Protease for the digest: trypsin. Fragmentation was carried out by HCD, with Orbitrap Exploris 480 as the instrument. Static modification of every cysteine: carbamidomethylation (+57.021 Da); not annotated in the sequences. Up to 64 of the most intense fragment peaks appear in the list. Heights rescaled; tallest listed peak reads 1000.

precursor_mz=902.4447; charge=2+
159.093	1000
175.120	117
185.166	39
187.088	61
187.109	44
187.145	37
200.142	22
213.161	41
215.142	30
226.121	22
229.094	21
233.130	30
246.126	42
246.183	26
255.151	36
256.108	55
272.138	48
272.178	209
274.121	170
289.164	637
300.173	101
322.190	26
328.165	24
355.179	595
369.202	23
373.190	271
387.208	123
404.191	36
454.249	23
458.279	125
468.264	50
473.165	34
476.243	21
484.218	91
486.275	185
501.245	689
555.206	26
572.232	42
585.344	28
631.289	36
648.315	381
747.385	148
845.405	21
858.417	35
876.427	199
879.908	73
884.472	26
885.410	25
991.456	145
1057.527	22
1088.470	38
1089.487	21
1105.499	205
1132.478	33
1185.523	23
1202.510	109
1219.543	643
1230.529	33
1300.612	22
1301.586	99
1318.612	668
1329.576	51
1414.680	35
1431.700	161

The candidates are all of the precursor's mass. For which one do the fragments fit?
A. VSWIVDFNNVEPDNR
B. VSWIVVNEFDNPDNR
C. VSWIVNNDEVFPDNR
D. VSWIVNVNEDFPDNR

C; VSWIVNNDEVFPDNR.

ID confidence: high, 99%
Peak labels:
imm. W: 159.093
y1: 175.120
internal IV-CO: 185.166
b2: 187.109
internal IV: 213.161
internal NN: 229.094
internal SW-CO: 246.126
internal SW-H2O: 256.108
y2-NH3: 272.138
internal WI-CO: 272.178
internal SW: 274.121
y2: 289.164
internal WI: 300.173
internal VNN: 328.165
b3-H2O: 355.179
b3: 373.190
internal SWI: 387.208
y3: 404.191
a4: 458.279
b4-H2O: 468.264
internal NNDE: 473.165
y4-NH3: 484.218
b4: 486.275
y4: 501.245
b5: 585.344
y5-NH3: 631.289
y5: 648.315
y6: 747.385
y7-H2O: 858.417
y7: 876.427
y8: 991.456
y9-NH3: 1088.470
y9: 1105.499
y10-NH3: 1202.510
y10: 1219.543
y11-H2O: 1300.612
y11-NH3: 1301.586
y11: 1318.612
y12-NH3: 1414.680
y12: 1431.700